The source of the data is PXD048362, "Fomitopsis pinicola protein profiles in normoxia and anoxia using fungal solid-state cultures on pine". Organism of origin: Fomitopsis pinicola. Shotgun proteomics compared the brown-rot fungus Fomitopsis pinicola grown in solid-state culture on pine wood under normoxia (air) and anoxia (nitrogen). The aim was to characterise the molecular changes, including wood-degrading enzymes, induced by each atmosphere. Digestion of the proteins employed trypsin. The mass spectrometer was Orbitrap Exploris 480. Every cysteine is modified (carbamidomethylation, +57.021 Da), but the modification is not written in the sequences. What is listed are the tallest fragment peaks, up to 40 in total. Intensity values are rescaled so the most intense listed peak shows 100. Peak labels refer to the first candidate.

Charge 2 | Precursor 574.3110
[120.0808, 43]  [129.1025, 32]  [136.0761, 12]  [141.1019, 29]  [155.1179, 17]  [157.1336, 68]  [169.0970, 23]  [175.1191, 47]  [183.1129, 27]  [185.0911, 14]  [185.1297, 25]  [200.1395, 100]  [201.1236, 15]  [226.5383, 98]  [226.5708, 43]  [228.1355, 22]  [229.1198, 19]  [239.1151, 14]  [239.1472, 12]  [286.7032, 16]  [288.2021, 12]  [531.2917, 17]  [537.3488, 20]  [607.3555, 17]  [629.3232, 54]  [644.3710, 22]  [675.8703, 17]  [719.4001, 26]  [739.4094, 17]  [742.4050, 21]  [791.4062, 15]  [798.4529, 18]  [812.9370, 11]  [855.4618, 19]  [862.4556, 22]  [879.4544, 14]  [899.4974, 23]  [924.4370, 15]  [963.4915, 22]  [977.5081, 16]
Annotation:
157.13 → a2
175.12 → y1
185.13 → b2
288.20 → y2
531.29 → y4
644.37 → y5
791.41 → y6
862.46 → y7
899.50 → y8-CH4SO
963.49 → y8
Proposed peptides:
1. AITAM(ox)IENIR (99%)
PTMs: oxidation on M5; Chemical formula: C48H86N14O16S; Precursor mass error: +0.7 ppm; Source protein: NAD-binding protein (FOMPIDRAFT_161248, S8EHP8); Residues: 211-220; Order not shown by the fragments: A1-I2, E7-N8